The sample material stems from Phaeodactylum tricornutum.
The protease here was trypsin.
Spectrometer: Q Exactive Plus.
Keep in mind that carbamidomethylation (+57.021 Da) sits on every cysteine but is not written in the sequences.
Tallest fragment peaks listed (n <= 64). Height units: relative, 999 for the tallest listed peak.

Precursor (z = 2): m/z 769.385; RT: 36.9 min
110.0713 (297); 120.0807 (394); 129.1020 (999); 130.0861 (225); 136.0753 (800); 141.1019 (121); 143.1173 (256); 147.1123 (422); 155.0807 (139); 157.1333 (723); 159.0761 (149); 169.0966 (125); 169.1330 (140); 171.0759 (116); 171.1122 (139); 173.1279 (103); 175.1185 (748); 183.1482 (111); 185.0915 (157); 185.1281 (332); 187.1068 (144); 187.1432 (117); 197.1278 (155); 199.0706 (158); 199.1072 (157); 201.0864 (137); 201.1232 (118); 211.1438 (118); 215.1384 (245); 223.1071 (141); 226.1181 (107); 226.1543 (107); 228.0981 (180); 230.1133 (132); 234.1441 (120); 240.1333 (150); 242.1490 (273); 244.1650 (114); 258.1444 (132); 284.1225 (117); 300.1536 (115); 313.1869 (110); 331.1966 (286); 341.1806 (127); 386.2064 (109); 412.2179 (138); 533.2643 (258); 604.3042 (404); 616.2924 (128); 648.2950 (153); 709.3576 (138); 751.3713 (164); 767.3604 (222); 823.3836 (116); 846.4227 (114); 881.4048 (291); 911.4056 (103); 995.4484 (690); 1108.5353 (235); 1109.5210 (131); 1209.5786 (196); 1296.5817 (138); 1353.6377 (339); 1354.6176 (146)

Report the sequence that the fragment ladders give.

Precursor (2+) at m/z 769.385: neutral mass 1536.755 Da.

y fragments, read from the C-terminus, starting with one water and one proton (19.018):
y1 175.1185: +156.1007 = R
y(n) 533.2643: +358.1458 = an unresolved gap
y(n) 604.3042: +71.0399 = A
y(n) 767.3604: +163.0562 = Y
y(n) 881.4048: +114.0444 = N
y(n) 995.4484: +114.0436 = N
y(n) 1108.5353: +113.0869 = L/I
y(n) 1209.5786: +101.0433 = T
y(n) 1353.6377: +144.0591 = tentatively G + S, order unknown
Intact peptide (MH+) less the final y ion: 184.13 = tentatively A + L/I, order unknown

With a proton (1.007) as the starting point, the b ladder from the N-terminus reads:
b2 185.1281: +184.1208 = tentatively A + L/I, order unknown
b3 242.1490: +57.0209 = G

Given the precursor mass, the b ion at 242.1490 and the y ion at 1209.5786 break bonds that are 87.04 apart: S

Partial sequence: (184.1208 Da)GSTLNNYA(358.1458 Da)R. L stands for leucine or isoleucine, which have the same mass.

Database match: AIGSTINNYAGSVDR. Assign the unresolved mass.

184.1208 Da is AI, whose residues add up to 184.121.
358.1458 Da is GSVD, whose residues add up to 358.149.
The peptide's calculated mass is 1536.753 Da.

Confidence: 99%
Fragment matches: 136.0753 is imm. Y, 157.1333 is a2+, 175.1185 is y1+, 185.1281 is b2+, 240.1333 is IGS-H2O internal, 242.1490 is b3+, 258.1444 is IGS internal, 412.2179 is b5-H2O+, 533.2643 is y5+, 604.3042 is y6+, 767.3604 is y7+, 881.4048 is y8+, 995.4484 is y9+, 1108.5353 is y10+, 1209.5786 is y11+, 1353.6377 is y13+